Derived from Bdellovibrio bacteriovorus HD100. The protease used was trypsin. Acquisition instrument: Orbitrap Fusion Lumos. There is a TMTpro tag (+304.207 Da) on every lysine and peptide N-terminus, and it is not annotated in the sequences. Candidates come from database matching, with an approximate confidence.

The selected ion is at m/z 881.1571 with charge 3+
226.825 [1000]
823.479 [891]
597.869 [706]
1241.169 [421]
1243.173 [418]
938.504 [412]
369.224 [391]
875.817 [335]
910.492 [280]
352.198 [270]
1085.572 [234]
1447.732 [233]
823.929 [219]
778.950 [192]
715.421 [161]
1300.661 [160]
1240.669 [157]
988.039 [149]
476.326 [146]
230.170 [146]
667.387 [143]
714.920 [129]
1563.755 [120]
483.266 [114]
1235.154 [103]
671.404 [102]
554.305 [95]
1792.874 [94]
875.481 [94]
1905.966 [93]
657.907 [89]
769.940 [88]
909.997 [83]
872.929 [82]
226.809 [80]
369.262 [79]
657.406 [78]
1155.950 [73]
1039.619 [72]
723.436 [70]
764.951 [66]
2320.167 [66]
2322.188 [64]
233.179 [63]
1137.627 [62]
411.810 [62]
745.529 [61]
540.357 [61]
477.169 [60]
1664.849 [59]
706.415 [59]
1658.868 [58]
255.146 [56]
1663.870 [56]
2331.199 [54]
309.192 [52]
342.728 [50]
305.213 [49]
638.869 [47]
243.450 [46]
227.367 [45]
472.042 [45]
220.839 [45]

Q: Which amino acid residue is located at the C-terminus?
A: That is arginine (R).

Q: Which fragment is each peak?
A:
| m/z | ion |
|---|---|
| 255.15 | y2-NH3+ |
| 305.21 | intact tag |
| 352.20 | y3-NH3+ |
| 369.22 | y3+ |
| 369.26 | b1++ |
| 476.33 | b3++ |
| 483.27 | y4+ |
| 540.36 | b4++ |
| 554.31 | y5+ |
| 597.87 | b5++ |
| 667.39 | y6+ |
| 671.40 | b6++ |
| 714.92 | b7++ |
| 715.42 | b7++ 13C |
| 769.94 | b8-H2O++ |
| 778.95 | b8++ |
| 823.48 | y8+ |
| 875.48 | p-NH3+++ |
| 910.00 | b10++ |
| 938.50 | y9+ |
| 988.04 | b12++ |
| 1085.57 | y10+ |
| 1300.66 | y12+ |
| 1447.73 | y13+ |

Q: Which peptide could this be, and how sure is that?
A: KLTQDFSQFDGVLANPPR
ID confidence: 0.99

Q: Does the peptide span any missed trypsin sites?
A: Yes, 1: after K1.

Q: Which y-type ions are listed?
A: y3, y4, y5, y6, y8, y9, y10, y12 and y13.

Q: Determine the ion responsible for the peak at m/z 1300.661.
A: m/z 1300.661 is due to y12+, that is, the last 12 residues (SQFDGVLANPPR), charge 1+.

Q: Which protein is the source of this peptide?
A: Uncharacterized RNA methyltransferase Bd2056 (Bd2056, Q6MLF5), residues 299 to 316.